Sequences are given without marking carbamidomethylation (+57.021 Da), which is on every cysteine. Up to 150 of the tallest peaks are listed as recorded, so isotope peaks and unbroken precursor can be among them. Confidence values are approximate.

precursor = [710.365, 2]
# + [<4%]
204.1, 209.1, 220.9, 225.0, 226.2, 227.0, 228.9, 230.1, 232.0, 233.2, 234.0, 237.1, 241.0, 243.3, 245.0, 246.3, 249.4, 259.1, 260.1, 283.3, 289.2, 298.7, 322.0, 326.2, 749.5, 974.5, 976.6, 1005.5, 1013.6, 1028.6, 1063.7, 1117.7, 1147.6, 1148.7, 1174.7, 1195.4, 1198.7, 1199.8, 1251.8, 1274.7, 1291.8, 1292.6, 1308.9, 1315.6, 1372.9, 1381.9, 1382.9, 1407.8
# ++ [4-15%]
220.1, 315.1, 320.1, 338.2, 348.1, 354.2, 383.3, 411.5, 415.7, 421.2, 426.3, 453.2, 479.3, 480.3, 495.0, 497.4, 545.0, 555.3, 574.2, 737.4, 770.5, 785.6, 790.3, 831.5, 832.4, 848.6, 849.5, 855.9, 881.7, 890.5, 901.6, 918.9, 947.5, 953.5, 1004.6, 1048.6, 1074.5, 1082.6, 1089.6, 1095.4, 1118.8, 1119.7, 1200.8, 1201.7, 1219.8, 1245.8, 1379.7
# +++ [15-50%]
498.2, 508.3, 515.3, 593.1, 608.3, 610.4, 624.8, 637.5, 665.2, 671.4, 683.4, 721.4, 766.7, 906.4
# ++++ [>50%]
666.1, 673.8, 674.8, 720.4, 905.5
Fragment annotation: 338.2 [y2] | 508.3 [y4] | 720.4 [y6] | 848.6 [y7] | 905.5 [y8] | 453.2 [y8++] | 1004.6 [y9] | 1219.8 [y11] | 610.4 [y11++] | 515.3 [b5] | 1082.6 [b11] | 831.5 [y7-NH3] | 497.4 [b5-H2O] | 498.2 [b5-NH3] | 555.3 [b6-NH3] | 721.4 [y6 isotope] | 832.4 [y7-NH3 isotope] | 906.4 [y8 isotope] | 1005.5 [y9 isotope]
Sequence: TVTNVGQPDAVYR, 99%
Chemical formula: C61H98N18O21 | Monoisotopic mass: 1418.7154 Da | Explained intensity: 35% | Bond coverage: 7 of 12 | Measured neutral mass: 1418.715 Da

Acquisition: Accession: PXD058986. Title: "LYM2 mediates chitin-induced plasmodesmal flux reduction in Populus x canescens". Origin (species): Populus tremula x Populus alba. Recorded for this sample: strain: INRA 717-1B4; material: leaf; extract: chitin bead affinity pull-down, SDS-PAGE gel slice in-gel tryptic digest. Digestion: trypsin. The measurements were made on LTQ Orbitrap Velos. MS2 resolution: low (0.5 m/z tolerance).